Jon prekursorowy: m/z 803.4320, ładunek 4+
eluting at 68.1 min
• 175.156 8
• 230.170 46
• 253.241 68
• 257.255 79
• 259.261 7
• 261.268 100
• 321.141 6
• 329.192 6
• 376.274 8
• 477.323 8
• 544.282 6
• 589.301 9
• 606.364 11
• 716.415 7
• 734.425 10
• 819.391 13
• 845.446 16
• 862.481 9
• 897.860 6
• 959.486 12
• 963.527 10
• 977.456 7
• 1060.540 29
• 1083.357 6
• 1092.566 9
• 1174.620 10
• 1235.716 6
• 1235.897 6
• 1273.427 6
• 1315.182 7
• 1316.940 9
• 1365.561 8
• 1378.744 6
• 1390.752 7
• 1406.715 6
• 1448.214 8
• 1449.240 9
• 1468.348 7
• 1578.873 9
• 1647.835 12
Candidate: (+229.16)-TEETETK(+229.16)EPEK(+229.16)EETQQETK(+229.16) 0.99
Modified residues: a TMT 6/10/11-plex tag on the N-terminus, a TMT 6/10/11-plex tag on K7, a TMT 6/10/11-plex tag on K11 and a TMT 6/10/11-plex tag on K19; Elemental formula: C125[13C]16H232N28[15N]4O51; Precursor error: +0.8 ppm; Explained intensity: 27%; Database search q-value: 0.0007; From protein: 5'-AMP-activated protein kinase subunit beta-1 (MGAL_10B085667, A0A8B6BQ82); Protein's organism: Mytilus galloprovincialis; Precursor neutral mass: 3209.699 Da; Order not shown by the fragments: T1-E3, T4-E5, T6-E10, K11-E12
Peaks accounted for: {"230.170": "whole tag", "376.274": "y1", "477.323": "y2", "589.301": "b3", "606.364": "y3", "716.415": "y4-H2O", "734.425": "y4", "819.391": "b5", "845.446": "y5-NH3", "862.481": "y5", "963.527": "y6", "1092.566": "y7", "1578.873": "y9"}

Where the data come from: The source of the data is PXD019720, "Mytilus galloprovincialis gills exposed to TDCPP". The specimen is from Mytilus galloprovincialis. Sample conditions: run type: fraction series; material: gills; mixed conditions: control, solvent control (acetone) and TDCPP 10 µg/L at 7 and 28 days; extract: high pH reversed-phase peptide fraction; fraction: fraction 1. The digesting enzyme was trypsin. The instrument used was LTQ Orbitrap Elite.